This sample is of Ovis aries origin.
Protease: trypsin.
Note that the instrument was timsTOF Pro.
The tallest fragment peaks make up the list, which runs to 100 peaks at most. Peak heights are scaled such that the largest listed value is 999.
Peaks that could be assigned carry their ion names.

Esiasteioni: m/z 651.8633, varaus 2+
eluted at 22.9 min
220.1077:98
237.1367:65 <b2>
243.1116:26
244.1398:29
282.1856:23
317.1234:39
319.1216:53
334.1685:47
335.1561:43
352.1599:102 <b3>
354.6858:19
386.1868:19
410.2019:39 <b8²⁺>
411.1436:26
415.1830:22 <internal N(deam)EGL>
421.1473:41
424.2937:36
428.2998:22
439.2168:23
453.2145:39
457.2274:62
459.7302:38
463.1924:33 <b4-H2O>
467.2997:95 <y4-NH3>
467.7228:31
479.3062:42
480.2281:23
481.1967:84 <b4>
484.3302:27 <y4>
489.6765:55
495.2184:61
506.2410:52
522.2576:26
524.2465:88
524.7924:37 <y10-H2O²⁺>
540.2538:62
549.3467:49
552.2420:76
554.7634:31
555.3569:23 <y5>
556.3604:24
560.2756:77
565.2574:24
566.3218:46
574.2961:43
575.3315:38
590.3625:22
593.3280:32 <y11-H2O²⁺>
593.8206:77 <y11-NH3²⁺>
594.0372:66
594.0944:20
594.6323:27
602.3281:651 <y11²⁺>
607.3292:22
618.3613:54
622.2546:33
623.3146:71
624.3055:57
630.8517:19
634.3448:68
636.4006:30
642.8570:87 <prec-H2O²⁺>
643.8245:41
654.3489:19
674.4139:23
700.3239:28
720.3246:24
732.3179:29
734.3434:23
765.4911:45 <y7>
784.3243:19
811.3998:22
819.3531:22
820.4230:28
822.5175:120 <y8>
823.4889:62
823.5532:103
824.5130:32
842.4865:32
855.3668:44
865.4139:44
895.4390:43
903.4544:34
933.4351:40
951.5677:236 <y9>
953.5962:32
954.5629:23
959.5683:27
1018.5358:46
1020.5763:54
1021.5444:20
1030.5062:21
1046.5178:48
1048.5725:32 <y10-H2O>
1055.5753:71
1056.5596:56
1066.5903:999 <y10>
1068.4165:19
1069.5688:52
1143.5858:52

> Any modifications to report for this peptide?
Yes. Modification(s): deamidation on N3.

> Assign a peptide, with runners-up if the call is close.
1) VHN(deam)EGLPAPIVR: confident

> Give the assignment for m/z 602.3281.
m/z 602.3281: y11²⁺, the last 11 residues (HNEGLPAPIVR), charge 2+.